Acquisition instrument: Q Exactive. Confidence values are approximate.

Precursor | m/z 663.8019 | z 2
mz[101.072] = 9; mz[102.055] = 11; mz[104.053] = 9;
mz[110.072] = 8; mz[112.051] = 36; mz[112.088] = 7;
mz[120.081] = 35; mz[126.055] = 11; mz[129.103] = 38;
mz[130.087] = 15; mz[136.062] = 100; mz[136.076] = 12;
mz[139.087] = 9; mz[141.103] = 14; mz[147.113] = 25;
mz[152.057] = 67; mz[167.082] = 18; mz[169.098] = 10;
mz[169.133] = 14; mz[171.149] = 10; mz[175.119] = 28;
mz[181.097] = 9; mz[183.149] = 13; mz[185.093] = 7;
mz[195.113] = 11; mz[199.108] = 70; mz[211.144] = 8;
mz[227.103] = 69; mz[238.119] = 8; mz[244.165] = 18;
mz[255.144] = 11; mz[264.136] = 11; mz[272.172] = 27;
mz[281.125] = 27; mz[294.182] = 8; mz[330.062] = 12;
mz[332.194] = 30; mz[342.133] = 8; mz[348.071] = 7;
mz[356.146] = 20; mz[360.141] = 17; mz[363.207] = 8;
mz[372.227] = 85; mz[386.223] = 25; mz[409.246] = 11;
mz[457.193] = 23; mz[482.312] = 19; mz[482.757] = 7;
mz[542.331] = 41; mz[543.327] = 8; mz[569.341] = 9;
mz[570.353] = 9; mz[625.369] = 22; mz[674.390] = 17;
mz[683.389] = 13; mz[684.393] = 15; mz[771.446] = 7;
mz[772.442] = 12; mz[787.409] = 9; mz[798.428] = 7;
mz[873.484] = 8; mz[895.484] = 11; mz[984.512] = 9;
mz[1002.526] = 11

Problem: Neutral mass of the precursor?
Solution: 1325.589 Da, from (m/z − 1.00728) × 2.

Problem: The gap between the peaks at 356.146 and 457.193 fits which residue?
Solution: The peaks are 101.047 apart, matching threonine (T) with residue mass 101.048.

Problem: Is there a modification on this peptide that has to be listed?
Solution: Yes. To report: phosphorylation on T6.

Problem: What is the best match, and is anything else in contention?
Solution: PEETFT[+79.9663]PIGQK (almost certain, 99%)

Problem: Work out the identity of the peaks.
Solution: 199.108: a2 | 227.103: b2 | 542.331: y5 | 129.103: y1-H2O | 120.081: imm(F) | 332.194: y3 | 147.113: y1 | 457.193: b4 | 625.369: y6-H3PO4 | 356.146: b3 | 360.141: internal-EET | 130.087: y1-NH3 | 772.442: y7-H3PO4 | 1002.526: y9-H3PO4 | 102.055: imm(E) | 101.072: imm(Q) | 342.133: internal-EET-H2O | 873.484: y8-H3PO4 | 543.327: y5 isotope

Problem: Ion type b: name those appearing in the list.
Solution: b2, b3 and b4.